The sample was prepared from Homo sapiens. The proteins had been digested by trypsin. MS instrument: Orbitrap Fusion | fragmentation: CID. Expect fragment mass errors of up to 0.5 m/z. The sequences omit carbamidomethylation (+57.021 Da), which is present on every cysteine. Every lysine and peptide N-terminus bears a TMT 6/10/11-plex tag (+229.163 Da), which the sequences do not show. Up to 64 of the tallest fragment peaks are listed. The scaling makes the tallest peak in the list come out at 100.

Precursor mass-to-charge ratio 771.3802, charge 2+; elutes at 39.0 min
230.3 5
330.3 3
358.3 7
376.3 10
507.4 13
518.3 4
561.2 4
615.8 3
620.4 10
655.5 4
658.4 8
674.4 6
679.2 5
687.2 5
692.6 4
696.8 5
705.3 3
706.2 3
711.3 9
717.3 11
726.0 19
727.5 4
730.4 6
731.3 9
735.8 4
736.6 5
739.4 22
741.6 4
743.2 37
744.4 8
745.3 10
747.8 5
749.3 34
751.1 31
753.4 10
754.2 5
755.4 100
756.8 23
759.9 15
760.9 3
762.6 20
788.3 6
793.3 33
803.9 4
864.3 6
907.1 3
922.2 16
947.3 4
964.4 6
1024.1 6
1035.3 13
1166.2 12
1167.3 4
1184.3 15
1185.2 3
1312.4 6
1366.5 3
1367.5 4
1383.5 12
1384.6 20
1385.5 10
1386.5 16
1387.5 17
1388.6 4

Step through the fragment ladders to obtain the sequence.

Taking the precursor at m/z 771.3802 with its charge of 2+, we get a neutral mass of 1540.746 Da.

Start at 19.018 (water plus a proton) and follow the y series from the C-terminus:
y1 376.3: +357.3 = K(+229.16)
y2 507.4: +131.1 = M
y3 620.4: +113.0 = L/I
y4 749.3: +128.9 = E
y5 864.3: +115.0 = D
y7 1184.3: +320.0 = possibly C(+57.02) + C(+57.02)
Gap from the last y ion to MH+: 357.5 = Q with the terminal +229.16

Starting from a proton (1.007), the b series reads from the N-terminus:
b2 518.3: +517.3 = a gap (could be C(+57.02) + Q, after taking off the terminal +229.16, in either order)
b4 793.3: +275.0 = a gap (could be C(+57.02) + D, or F + Q, or M(+15.99) + Q, in either order)
b5 922.2: +128.9 = E
b6 1035.3: +113.1 = L/I
b7 1166.2: +130.9 = M
Delta mass, final b ion to full peptide (MH+ minus water): 357.5 = K(+229.16)

Joining the ladders at b 518.3 and y 1184.3: 159.8 = C(+57.02)
Joining the ladders at b 518.3 and y 864.3: 160.2 = C(+57.02)

Assigned peptide QCCDEIMK, theoretical mass 1540.745 Da. The steps do not tell L from I, so the letters chosen there are not shown by the ladders.

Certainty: confident, 99%
Interpreted peaks:
376.3,y1
507.4,y2
620.4,y3
749.3,y4
864.3,y5
1184.3,y7
518.3,b2
793.3,b4
922.2,b5
1035.3,b6
1166.2,b7
731.3,y4-H2O
330.3,a1
762.6,parent-H2O(2+)
1167.3,b7 M+1
1185.2,y7 M+1